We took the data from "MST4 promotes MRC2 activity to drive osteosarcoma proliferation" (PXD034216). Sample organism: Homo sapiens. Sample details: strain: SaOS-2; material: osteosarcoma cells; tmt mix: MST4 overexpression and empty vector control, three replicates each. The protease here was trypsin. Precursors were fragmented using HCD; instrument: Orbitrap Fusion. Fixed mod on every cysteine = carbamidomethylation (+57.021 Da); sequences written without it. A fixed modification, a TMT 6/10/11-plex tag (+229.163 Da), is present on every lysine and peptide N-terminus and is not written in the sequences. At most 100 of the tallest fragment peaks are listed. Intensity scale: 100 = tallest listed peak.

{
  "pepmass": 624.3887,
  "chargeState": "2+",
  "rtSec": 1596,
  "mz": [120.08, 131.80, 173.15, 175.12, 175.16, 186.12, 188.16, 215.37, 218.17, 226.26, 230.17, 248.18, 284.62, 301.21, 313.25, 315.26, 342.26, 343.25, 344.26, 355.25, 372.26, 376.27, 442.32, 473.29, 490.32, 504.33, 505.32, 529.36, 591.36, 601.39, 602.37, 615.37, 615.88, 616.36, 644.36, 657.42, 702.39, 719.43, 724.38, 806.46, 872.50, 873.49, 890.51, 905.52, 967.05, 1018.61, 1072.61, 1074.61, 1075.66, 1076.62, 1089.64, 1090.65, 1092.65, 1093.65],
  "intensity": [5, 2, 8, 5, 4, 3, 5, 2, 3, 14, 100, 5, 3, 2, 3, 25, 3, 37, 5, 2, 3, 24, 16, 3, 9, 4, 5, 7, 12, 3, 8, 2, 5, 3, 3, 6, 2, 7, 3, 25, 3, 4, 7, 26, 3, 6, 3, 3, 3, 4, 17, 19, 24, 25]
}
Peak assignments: 376.27 (y1) | 490.32 (y2) | 591.36 (y3) | 719.43 (y4) | 806.46 (y5) | 905.52 (y6) | 343.25 (b1) | 442.32 (b2) | 529.36 (b3) | 657.42 (b4) | 872.50 (b6) | 473.29 (y2-NH3) | 702.39 (y4-NH3) | 315.26 (a1) | 615.88 (precursor-NH3 2+) | 230.17 (intact tag)
Hits:
  IVSQTNK [99%]
PTMs: only the fixed ones | Calculated mass: 1246.7651 Da | Share of listed intensity explained: 58% | Bond coverage: 6 of 6 | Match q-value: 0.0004 | Precursor neutral mass: 1246.763 Da